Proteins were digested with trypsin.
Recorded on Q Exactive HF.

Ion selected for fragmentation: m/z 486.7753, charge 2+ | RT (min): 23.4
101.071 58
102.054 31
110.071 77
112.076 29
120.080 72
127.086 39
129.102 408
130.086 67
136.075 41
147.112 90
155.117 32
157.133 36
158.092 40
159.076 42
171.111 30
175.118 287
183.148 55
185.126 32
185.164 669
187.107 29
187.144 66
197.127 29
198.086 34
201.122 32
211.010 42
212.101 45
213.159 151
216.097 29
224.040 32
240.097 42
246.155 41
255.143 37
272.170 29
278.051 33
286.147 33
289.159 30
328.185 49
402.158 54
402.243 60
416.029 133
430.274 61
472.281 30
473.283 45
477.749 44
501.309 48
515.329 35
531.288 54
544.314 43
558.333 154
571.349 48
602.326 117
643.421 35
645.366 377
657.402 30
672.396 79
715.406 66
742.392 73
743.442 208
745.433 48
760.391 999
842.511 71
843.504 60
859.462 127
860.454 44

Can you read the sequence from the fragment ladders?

The neutral mass calculated from the precursor m/z 486.7753 and charge 2+ is 971.536 Da.

For the y series, read from the C-terminus and start from water plus a proton (19.018):
y1 175.118: +156.100 = R
y2 246.155: +71.037 = A
y4 430.274: +184.119 = a gap that fits A + L/I (order open)
y5 501.309: +71.035 = A
y6 558.333: +57.024 = G
y7 645.366: +87.033 = S
y8 760.391: +115.025 = D
y9 859.462: +99.071 = V
Difference between MH+ and the last y ion: 113.08 = L/I

b ladder, read from the N-terminal end, beginning with a proton (1.007):
b2 213.159: +212.152 = a gap that fits L/I + V (order open)
b3 328.185: +115.026 = D

That gives LVDSGA(184.119 Da)AR; these steps do not settle the rest. L stands for leucine or isoleucine, which have the same mass.

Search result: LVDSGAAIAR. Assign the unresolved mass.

184.119 = AI (calculated 184.121)
Peptide mass: 971.540 Da (calculated).

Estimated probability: 0.99
Explained peaks: 157.133 internal AI-CO, 158.092 y1-NH3, 175.118 y1, 185.126 internal AI, 185.164 a2, 198.086 internal SGA-H2O, 213.159 b2, 216.097 internal SGA, 246.155 y2, 328.185 b3, 430.274 y4, 501.309 y5, 558.333 y6, 645.366 y7, 760.391 y8, 859.462 y9